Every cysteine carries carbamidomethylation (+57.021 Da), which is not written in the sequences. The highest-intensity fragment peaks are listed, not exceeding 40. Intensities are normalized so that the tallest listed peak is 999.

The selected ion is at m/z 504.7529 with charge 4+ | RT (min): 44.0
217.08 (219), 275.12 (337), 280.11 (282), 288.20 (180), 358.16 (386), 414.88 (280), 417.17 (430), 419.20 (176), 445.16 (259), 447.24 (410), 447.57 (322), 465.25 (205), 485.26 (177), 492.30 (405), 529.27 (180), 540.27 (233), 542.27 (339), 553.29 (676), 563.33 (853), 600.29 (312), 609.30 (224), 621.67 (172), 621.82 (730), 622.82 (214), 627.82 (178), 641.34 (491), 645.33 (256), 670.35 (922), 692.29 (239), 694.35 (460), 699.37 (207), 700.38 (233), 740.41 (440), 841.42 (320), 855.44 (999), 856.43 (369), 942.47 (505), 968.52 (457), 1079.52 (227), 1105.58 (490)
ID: GYDELVPHHIDVVHETR, probability 99%
Mods: none
Molecular formula: C89H134N26O28
Share of listed intensity explained: 49%
Cleavages seen: 8 of 16
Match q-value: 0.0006
Order taken from the database: G1-V6, H14-R17
Fragment ions:
542.27	y4
641.34	y5
740.41	y6
855.44	y7
968.52	y8
1105.58	y9
553.29	y9++
621.82	y10++
414.88	y10+++
670.35	y11++
275.12	int HH
358.16	int DEL
465.25	int HIDV
485.26	int PHHI
600.29	int PHHID

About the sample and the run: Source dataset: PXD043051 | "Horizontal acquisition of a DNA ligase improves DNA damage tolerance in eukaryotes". The biological source of the sample is Adineta vaga. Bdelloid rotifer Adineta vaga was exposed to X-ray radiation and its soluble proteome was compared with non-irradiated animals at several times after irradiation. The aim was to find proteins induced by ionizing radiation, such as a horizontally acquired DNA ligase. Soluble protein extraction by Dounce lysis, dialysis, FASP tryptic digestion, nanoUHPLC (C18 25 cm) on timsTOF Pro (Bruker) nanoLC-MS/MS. Sample details: material: whole animal soluble protein extract. The sample was digested using trypsin. Measurements were performed with timsTOF Pro as the instrument.